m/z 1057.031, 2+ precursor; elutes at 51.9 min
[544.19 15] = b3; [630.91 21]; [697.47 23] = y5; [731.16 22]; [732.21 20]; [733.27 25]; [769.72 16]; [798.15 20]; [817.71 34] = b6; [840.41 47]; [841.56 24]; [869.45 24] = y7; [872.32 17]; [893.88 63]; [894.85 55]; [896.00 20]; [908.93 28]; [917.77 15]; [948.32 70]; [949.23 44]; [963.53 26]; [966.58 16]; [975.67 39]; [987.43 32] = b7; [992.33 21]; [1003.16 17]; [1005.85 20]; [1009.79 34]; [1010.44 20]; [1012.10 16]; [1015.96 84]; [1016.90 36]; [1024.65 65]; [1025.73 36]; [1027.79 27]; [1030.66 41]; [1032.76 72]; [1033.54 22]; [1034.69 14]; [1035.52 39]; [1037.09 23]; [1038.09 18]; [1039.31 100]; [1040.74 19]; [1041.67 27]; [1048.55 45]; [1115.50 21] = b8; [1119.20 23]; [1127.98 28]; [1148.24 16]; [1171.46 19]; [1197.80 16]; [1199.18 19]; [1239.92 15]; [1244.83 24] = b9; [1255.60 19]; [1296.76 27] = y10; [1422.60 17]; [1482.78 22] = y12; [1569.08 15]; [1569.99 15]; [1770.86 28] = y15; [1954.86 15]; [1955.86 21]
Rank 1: (tmt)-INSSSVK(ac)QEATFC(cam)SQR
ID confidence: 99%
Mods: a TMT 6/10/11-plex tag on the N-terminus, acetylation on K7 and carbamidomethylation on C13 | Elemental formula: C85[13C]4H146N25[15N]O31S | Calculated mass: 2112.0473 Da | Share of listed intensity explained: 13% | From protein: Anillin (ANLN, Q9NQW6) | Location: 248-263 | Protein's organism: Homo sapiens

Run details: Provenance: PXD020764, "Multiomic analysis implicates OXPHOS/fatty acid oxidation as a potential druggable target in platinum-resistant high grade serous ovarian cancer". Organism of origin: Homo sapiens. Experimental condition: material: cells; health: high grade serous ovarian cancer; extract: acetyl-lysine peptide enrichment (acetylome); multiplexed conditions: cell line pairs (platinum-sensitive and resistant), carboplatin 8 h, 24 h or vehicle, plus bridge channel. Protein cleavage by trypsin. Acquisition details: instrument Orbitrap Fusion, fragmentation CID. Fragments were measured at unit resolution, so match them within 0.5 m/z.